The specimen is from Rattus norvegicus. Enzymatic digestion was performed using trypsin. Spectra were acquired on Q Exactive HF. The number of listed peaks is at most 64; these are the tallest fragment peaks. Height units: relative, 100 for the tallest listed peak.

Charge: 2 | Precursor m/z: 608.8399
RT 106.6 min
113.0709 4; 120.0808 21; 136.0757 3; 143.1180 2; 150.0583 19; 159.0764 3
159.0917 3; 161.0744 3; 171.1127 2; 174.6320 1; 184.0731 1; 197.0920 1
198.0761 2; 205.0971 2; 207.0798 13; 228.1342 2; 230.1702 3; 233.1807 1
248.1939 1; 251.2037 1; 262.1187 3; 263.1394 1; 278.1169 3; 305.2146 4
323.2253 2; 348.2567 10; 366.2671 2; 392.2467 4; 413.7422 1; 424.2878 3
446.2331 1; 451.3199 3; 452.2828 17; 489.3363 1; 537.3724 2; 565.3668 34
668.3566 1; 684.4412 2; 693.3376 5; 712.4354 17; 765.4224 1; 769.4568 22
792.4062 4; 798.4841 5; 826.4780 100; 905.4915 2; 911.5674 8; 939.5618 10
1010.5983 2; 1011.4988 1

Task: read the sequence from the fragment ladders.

The 2+ precursor at m/z 608.8399 corresponds to a neutral mass of 1215.665 Da.

The y series is read from the C-terminus and starts from water plus a proton (19.018):
y1 150.0583: +131.0405 = M
y2 207.0798: +57.0215 = G
y3 278.1169: +71.0371 = A
Subtracting the last y ion from MH+: 938.56 = a gap, not read here

Here is the b series, read from the N-terminus and starting from a proton (1.007):
b1 452.2828: +451.2755 = F with the terminal +304.21
b2 565.3668: +113.0840 = L/I
b3 712.4354: +147.0686 = F
b4 769.4568: +57.0214 = G
b5 826.4780: +57.0212 = G
b6 939.5618: +113.0838 = L/I
b7 1010.5983: +71.0365 = A
Last b -> MH+ - H2O (whole peptide): 188.06 = a gap that could be G + M, or S + T

Result: [TMTpro]-FLFGGLAGM, 1215.665 Da (calculated). The mass differences alone cannot distinguish L from I.

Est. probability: 99%
Labelled peaks: 826.4780 is b5, 565.3668 is b2, 769.4568 is b4, 120.0808 is immonium F, 150.0583 is y1, 712.4354 is b3, 452.2828 is b1, 207.0798 is y2, 939.5618 is b6, 911.5674 is a6, 798.4841 is a5, 305.2146 is whole tag, 424.2878 is a1, 278.1169 is y3, 262.1187 is internal FGG, 684.4412 is a3, 537.3724 is a2, 143.1180 is internal GL-28, 1010.5983 is b7, 228.1342 is internal GGL, 171.1127 is internal GL, 205.0971 is internal FG